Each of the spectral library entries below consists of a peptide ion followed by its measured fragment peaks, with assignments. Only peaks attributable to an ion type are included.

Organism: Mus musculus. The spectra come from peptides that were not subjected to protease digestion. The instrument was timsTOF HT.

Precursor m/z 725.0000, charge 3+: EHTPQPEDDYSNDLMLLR
mz 1049.42 abund 16 (b9)
mz 961.51 abund 34 (y8)
mz 934.40 abund 7 (b8)
mz 874.48 abund 30 (y7)
mz 821.34 abund 7 (b14++)
mz 819.37 abund 4 (b7)
mz 790.87 abund 28 (y13++)
mz 781.85 abund 4 (y13-H2O++)
mz 760.44 abund 27 (y6)
mz 756.29 abund 6 (b13-NH3++)
mz 718.99 abund 9 (parent-H2O+++)
mz 669.31 abund 5 (y11-NH3++)
mz 650.27 abund 13 (b11++)
mz 645.41 abund 33 (y5)
mz 620.22 abund 5 (internal PEDDY)
mz 606.75 abund 14 (b10++)
mz 593.27 abund 100 (b5)
mz 575.26 abund 32 (b5-H2O)
mz 565.27 abund 7 (a5)
mz 562.79 abund 7 (y9++)
mz 532.33 abund 61 (y4)
mz 525.21 abund 15 (b9++)
mz 464.23 abund 7 (internal HTPQ)
mz 457.16 abund 33 (internal PEDD)
mz 401.29 abund 33 (y3)
mz 368.16 abund 22 (b3)
mz 350.14 abund 5 (b3-H2O)
mz 342.13 abund 11 (internal PED)
mz 327.17 abund 5 (internal TPQ)
mz 288.20 abund 8 (y2)
mz 267.11 abund 8 (b2)
Confidence: 0.99

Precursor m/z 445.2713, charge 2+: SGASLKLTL
mz 802.51 abund 26 (y8)
mz 784.48 abund 23 (y8-H2O)
mz 758.43 abund 45 (b8)
mz 745.49 abund 65 (y7)
mz 740.43 abund 36 (b8-H2O)
mz 674.45 abund 100 (y6)
mz 657.44 abund 41 (y6-NH3)
mz 657.39 abund 24 (b7)
mz 639.39 abund 36 (b7-H2O)
mz 629.40 abund 23 (a7)
mz 544.30 abund 22 (b6)
mz 474.33 abund 50 (y4)
mz 442.30 abund 84 (internal SLKL)
mz 436.26 abund 29 (parent-H2O++)
mz 364.24 abund 33 (y7-H2O++)
mz 355.27 abund 22 (internal LKL)
mz 346.24 abund 37 (y3)
mz 343.24 abund 30 (internal KLT)
mz 329.22 abund 21 (y6-NH3++)
mz 285.12 abund 25 (b4-H2O)
Confidence: 0.99

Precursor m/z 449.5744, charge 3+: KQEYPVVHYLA
mz 981.51 abund 18 (b8)
mz 844.46 abund 56 (b7)
mz 816.46 abund 9 (a7)
mz 798.46 abund 11 (y7)
mz 745.39 abund 11 (b6)
mz 727.38 abund 11 (b6-H2O)
mz 602.33 abund 35 (y5)
mz 596.32 abund 34 (internal PVVHY)
mz 572.80 abund 17 (b9++)
mz 549.27 abund 100 (b4)
mz 513.28 abund 17 (internal VHYL)
mz 503.26 abund 53 (y4)
mz 499.27 abund 9 (internal VVHY)
mz 491.26 abund 70 (b8++)
mz 421.18 abund 10 (internal QEY)
mz 414.22 abund 10 (b7-NH3++)
mz 400.20 abund 70 (internal VHY)
mz 386.20 abund 46 (b3)
mz 368.19 abund 20 (b3-H2O)
mz 364.19 abund 15 (b6-H2O++)
mz 336.20 abund 10 (internal VVH)
mz 257.16 abund 11 (b2)
Confidence: 0.99

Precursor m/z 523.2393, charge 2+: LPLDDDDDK
mz 932.38 abund 27 (y8)
mz 835.33 abund 52 (y7)
mz 817.32 abund 2 (y7-H2O)
mz 784.34 abund 5 (b7)
mz 722.25 abund 48 (y6)
mz 705.22 abund 1 (y6-NH3)
mz 671.25 abund 12 (internal PLDDDD)
mz 669.31 abund 2 (b6)
mz 607.22 abund 11 (y5)
mz 556.23 abund 6 (internal PLDDD)
mz 554.28 abund 1 (b5)
mz 492.20 abund 7 (y4)
mz 466.70 abund 100 (y8++)
mz 461.12 abund 3 (internal DDDD)
mz 459.18 abund 2 (internal LDDD)
mz 457.69 abund 3 (y8-H2O++)
mz 441.20 abund 3 (internal PLDD)
mz 439.26 abund 2 (b4)
mz 418.17 abund 1 (y7++)
mz 377.17 abund 7 (y3)
mz 326.17 abund 4 (internal PLD)
mz 262.14 abund 10 (y2)
mz 244.13 abund 1 (y2-H2O)
mz 211.14 abund 2 (b2)
Confidence: 0.99